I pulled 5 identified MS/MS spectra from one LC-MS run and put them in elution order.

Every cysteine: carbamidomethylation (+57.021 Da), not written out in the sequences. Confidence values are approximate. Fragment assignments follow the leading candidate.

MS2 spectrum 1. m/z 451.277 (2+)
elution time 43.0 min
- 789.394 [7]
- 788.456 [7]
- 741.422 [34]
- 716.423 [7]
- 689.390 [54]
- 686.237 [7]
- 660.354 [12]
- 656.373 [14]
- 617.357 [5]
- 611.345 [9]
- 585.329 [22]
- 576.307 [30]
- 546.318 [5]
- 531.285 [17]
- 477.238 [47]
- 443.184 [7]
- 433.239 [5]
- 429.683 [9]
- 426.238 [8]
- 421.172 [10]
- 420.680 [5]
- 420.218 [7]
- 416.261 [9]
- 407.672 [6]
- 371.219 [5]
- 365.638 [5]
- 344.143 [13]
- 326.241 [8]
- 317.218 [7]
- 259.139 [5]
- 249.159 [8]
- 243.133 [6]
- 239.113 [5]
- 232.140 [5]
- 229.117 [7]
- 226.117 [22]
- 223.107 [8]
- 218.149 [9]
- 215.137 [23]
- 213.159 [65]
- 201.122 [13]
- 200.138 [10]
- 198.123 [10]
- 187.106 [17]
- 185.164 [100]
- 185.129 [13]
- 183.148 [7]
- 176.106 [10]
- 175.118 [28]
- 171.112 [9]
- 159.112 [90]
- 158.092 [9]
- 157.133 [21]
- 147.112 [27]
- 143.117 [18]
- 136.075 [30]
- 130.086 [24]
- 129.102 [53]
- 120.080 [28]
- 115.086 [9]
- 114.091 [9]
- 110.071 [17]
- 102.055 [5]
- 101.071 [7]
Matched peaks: y1+ +R 175.118, y4+ +GST 420.218, y5+ +G 477.238, y6+ +V 576.307, y7+ +L 689.390, y8+ +V 788.456, b2+ +IV 213.159, b3+ +L 326.241, y1-NH3+ 158.092, y2-NH3+ 259.139, a2+ 185.164
Top candidate: IVLVGGSTR (prob. 0.95)
Mods: none
Intensity explained: 33%
Residues the ladder does not order: G6-T8

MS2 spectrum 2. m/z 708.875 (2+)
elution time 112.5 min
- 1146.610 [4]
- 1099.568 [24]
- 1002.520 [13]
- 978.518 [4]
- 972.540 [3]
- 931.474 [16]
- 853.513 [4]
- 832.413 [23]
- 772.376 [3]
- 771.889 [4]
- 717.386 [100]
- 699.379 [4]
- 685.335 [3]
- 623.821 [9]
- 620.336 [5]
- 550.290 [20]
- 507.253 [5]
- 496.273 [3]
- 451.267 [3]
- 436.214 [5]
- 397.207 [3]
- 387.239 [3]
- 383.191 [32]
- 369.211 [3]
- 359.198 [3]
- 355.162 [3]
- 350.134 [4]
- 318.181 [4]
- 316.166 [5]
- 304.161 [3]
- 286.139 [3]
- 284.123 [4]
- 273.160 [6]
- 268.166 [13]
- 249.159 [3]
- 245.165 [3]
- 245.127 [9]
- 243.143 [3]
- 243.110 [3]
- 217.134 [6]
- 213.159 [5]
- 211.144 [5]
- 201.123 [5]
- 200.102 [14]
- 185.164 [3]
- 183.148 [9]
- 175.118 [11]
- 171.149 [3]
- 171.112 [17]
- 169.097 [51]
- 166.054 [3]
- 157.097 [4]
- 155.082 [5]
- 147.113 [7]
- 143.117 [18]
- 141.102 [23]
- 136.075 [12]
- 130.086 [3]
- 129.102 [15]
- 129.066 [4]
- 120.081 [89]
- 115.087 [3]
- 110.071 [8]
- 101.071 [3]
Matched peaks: y1+ +R 175.118, y4+ +SSS 436.214, y5+ +A 507.253, y6+ +L 620.336, y7+ +P 717.386, y7++ 359.198, y8+ +D 832.413, y9+ +V 931.474, y10+ +A 1002.520, y11+ +P 1099.568, y11++ 550.290, y12++ +F 623.821, b2+ +GI 171.112, b3+ +F 318.181, y2-NH3+ 245.127, y7-H2O+ 699.379, a2+ 143.117, int PA-CO 141.102, int PA 169.097, int PL-CO 183.148, int PL 211.144, int PAV 268.166, int AVD 286.139, int FPA 316.166, int PLAS 369.211, int PAVD 383.191, int DPLA 397.207, F immonium 120.081
Top candidate: GIFPAVDPLASSSR (prob. 0.99)
Mods: none
Intensity explained: 76%
Residues the ladder does not order: G1-I2

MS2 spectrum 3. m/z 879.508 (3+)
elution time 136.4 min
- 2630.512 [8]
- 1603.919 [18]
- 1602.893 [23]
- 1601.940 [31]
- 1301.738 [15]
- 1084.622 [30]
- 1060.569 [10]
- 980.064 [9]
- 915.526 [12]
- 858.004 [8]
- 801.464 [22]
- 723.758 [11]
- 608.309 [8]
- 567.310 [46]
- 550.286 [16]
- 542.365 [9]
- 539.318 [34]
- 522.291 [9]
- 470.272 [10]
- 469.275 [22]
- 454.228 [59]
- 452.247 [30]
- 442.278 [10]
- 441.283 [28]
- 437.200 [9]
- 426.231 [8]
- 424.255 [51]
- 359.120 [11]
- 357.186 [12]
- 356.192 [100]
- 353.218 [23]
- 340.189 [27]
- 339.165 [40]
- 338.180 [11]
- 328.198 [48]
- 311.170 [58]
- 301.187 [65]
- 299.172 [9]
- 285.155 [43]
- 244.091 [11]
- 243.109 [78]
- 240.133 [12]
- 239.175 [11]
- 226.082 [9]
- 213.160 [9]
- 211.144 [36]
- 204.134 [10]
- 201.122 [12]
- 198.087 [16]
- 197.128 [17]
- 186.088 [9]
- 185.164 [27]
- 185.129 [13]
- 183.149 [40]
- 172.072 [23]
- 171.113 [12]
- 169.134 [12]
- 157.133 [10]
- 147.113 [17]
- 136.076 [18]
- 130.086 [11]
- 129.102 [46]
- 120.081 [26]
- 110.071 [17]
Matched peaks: y1+ +K 147.113, y2+ +G 204.134, y3+ +P 301.187, y5+ +LK 542.365, y15++ 801.464, y16++ +I 858.004, y20++ 1084.622, b2+ +IG 171.113, b3+ +N 285.155, b4+ +A 356.192, b5+ +L 469.275, b16+ 1601.940, y1-H2O+ 129.102, y1-NH3+ 130.086, b4-H2O+ 338.180, b4-NH3+ 339.165, b5-NH3+ 452.247, a4+ 328.198, a5+ 441.283, int GNA 243.109, int NAL 299.172, int PLE 340.189, int NIPV 424.255, int PLEN 454.228, int PLENI 567.310, H immonium 110.071
Top candidate: IGNALPLENIPVGTVIHNIELKPGK (prob. 0.90)
Mods: none
Intensity explained: 58%
Residues the ladder does not order: I1-G2, P6-N9, P11-I16, H17-E20, L21-K22

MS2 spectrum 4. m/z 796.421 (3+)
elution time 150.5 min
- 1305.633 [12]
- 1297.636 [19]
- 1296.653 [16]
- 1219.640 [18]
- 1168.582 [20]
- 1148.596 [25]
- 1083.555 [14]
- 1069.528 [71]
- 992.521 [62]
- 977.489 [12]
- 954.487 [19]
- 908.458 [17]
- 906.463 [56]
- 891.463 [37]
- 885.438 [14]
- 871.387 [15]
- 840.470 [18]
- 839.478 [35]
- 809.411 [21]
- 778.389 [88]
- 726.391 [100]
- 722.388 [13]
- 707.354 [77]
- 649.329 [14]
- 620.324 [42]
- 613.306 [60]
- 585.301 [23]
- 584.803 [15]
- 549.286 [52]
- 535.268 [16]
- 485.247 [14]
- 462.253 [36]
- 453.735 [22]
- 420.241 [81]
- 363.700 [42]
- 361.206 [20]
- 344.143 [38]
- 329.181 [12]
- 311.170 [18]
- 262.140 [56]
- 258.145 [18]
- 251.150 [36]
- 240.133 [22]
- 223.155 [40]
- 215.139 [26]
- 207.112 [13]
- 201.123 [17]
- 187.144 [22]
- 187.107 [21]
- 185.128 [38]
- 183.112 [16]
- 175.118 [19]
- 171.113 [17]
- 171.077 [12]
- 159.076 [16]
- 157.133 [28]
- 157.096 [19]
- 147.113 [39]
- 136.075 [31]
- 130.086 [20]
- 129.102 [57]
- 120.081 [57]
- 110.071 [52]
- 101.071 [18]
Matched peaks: y1+ +K 147.113, y2+ +D 262.140, y3+ +V 361.206, y4+ +T 462.253, y5+ +S 549.286, y6+ +A 620.324, y7+ +S 707.354, y8+ +A 778.389, y9+ +L 891.463, y10+ +T 992.521, y12+ +GV 1148.596, y13+ +A 1219.640, b2+ +HI 251.150, b4+ +YA 485.247, b5+ +Q 613.306, b6+ +L 726.391, b6++ 363.700, b7+ +I 839.478, b7++ 420.241, b8+ +D 954.487, b9+ +D 1069.528, b9++ 535.268, b10+ +V 1168.582, b10++ 584.803, b12+ +AG 1296.653, y1-H2O+ 129.102, y1-NH3+ 130.086, a2+ 223.155, int GV 157.096, int LA-CO 157.133, int AS 159.076, int VA 171.113, int VT-H2O 183.112, int LA 185.128, int TL-CO 187.144, int VT 201.123, int TL 215.139, int GVT-H2O 240.133, int GVT 258.145, int AGVT 329.181, int IDD 344.143, Q immonium 101.071, H immonium 110.071, Y immonium 136.075
Top candidate: HIYAQLIDDVAGVTLASASTVDK (prob. 0.99)
Mods: none
Intensity explained: 79%
Residues the ladder does not order: H1-I2, Y3-A4

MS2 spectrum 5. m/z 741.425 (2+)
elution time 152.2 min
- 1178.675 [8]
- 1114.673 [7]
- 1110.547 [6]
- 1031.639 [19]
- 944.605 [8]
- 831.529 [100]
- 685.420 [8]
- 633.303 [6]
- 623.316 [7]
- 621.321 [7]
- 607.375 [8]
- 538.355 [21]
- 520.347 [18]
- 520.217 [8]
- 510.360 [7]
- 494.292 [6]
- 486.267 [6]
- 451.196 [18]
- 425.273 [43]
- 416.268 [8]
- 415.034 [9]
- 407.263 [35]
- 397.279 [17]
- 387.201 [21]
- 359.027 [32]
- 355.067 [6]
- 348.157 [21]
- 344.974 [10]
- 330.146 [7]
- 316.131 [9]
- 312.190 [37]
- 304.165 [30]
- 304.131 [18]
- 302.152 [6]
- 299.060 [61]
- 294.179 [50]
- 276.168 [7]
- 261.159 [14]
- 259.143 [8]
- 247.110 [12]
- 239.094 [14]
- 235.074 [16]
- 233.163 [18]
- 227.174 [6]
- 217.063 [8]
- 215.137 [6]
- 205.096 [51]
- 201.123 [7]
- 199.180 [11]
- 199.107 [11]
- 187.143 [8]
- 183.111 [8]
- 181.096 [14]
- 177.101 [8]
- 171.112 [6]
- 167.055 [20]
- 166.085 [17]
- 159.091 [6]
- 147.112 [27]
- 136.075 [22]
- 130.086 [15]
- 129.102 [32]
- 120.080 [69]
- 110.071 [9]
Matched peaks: y1+ +K 147.112, y2+ +F 294.179, y3+ +L 407.263, y4+ +I 520.347, y7+ +PTL 831.529, y7++ 416.268, y8+ +I 944.605, y9+ +S 1031.639, y10+ +M[+15.9949] 1178.675, b2+ +FG 205.096, b3+ +V 304.165, b4+ +M[+15.9949] 451.196, y1-H2O+ 129.102, y1-NH3+ 130.086, y10-CH4SO+ 1114.673, b4-CH4SO+ 387.201, b5-H2O+ 520.217, b6-H2O+ 633.303, a2+ 177.101, a3+ 276.168, int PT-CO 171.112, int PT-H2O 181.096, int SI-H2O 183.111, int TL-CO 187.143, int PT 199.107, int LI-CO 199.180, int SI 201.123, int TL 215.137, int M[+15.9949]S-H2O 217.063, int LI 227.174, int LF-CO 233.163, int M[+15.9949]S 235.074, int VM[+15.9949] 247.110, int LF 261.159, int GVM[+15.9949] 304.131, int IPT 312.190, int M[+15.9949]SI-H2O 330.146, int M[+15.9949]SI 348.157, int IPTL 425.273, int PTLIL 538.355, int PTLILF 685.420, F immonium 120.080
Top candidate: FGVM[+15.9949]SIPTLILFK (prob. 0.99)
Mods: oxidation on M4
Intensity explained: 74%
Residues the ladder does not order: F1-G2, P7-L9

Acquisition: Protease for the digest: trypsin. The instrument was Q Exactive, and the fragmentation method was HCD.